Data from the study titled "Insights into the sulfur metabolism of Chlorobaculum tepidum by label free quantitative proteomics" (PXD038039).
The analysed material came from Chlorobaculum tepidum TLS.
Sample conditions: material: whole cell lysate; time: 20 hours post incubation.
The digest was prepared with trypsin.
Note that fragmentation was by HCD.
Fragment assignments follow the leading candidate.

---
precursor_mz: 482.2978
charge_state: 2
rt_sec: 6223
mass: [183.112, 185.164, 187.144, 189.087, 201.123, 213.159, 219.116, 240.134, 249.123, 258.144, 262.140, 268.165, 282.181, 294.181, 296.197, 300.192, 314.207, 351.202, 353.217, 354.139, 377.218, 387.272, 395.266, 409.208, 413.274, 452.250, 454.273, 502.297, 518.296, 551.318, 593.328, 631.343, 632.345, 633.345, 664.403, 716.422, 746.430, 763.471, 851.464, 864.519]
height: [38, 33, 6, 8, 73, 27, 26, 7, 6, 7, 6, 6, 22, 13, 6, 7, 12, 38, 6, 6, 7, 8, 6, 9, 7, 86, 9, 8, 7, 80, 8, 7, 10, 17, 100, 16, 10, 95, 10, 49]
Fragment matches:
294.181 → y2 +FK
351.202 → y3 +G
452.250 → y4 +T
551.318 → y5 +V
664.403 → y6 +I
763.471 → y7 +V
864.519 → y8 +T
201.123 → b2 +VT
300.192 → b3 +V
413.274 → b4 +I
183.112 → b2-H2O
282.181 → b3-H2O
395.266 → b4-H2O
185.164 → internal-VI-CO
213.159 → internal-VI
240.134 → internal-VTG-H2O
258.144 → internal-VTG
296.197 → internal-TVI-H2O
314.207 → internal-TVI
Best match: VTVIVTGFK
Match probability: 0.99
Modifications: none | Elemental formula: C46H78N10O12 | Precursor mass error: +1.0 ppm | Explained intensity: 78% | Bonds covered: 7 of 8 | From protein: Cell division protein FtsZ (ftsZ, Q8KGD8) | Location: 313-321 | Observed mass: 962.581 Da